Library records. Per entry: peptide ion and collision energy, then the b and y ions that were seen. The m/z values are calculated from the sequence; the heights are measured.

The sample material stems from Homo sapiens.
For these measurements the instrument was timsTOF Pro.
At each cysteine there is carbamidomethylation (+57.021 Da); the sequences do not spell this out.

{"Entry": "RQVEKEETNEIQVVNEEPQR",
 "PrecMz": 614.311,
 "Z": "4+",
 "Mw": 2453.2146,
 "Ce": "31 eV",
 "Mz": [400.230,513.278,529.273,557.778,622.299,641.373,658.315,678.841,742.871,770.416,772.358,792.405,871.427,970.495,971.479,1098.554,1243.591],
 "h": [208,123,250,386,617,305,480,364,295,104,1000,318,270,88,162,29,419],
 "annotation": ["y3","b4","y4","b9++","b10++","b5","y5","b11++","b12++","b6","y6","b13++","y7","y8","y16++","y9","b10"]}

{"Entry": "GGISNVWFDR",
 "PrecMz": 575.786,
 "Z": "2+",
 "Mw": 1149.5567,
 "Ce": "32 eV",
 "Mz": [315.166,437.214,528.278,623.294,714.357,722.362,836.405,861.425,923.437,1036.521],
 "h": [299,482,375,873,378,235,813,203,1000,255],
 "annotation": ["b4","y3","b6","y4","b7","y5","y6","b8","y7","y8"]}

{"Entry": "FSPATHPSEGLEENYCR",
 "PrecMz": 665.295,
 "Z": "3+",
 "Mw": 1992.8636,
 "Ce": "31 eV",
 "Mz": [235.108,498.213,585.248,612.256,627.293,641.304,677.291,741.298,745.820,796.344,831.862,870.341,880.389,923.905,983.425,1040.447,1124.537,1353.574,1490.633],
 "h": [891,617,766,78,602,562,719,641,281,867,922,1000,914,734,461,898,336,727,359],
 "annotation": ["b2","y3","y9++","y4","b12++","b6","y11++","y5","y12++","y13++","y14++","y6","y15++","y16++","y7","y8","b11","y11","y12"]}

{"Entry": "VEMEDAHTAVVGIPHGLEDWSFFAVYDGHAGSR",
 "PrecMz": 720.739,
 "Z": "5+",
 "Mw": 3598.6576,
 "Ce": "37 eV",
 "Mz": [390.210,431.694,584.290,590.281,699.317,812.324,862.380,922.405,961.449,984.409,1032.486,1124.514,1137.528,1179.554,1308.635,1326.623],
 "h": [780,894,454,1000,979,284,964,567,92,454,596,354,624,475,553,128],
 "annotation": ["y4","y8++","y6","y11++","y7","b7","y8","y16++","y9","b9","y10","y20++","b21++","y11","y24++","y12"]}

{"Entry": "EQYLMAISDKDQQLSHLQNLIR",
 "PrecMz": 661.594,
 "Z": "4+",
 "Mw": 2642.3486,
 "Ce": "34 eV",
 "Mz": [258.108,447.269,490.785,515.330,643.389,675.386,732.900,736.333,756.473,796.947,893.532,897.977,954.518,980.564,990.037,1055.557,1093.648,1112.099,1221.706,1464.792],
 "h": [402,513,594,170,576,1000,428,330,366,527,504,710,366,375,312,567,366,281,322,40],
 "annotation": ["b2","y7++","y8++","y4","y5","y11++","y12++","b6","y6","y13++","y7","y15++","y16++","y8","y17++","y18++","y9","y19++","y10","y12"]}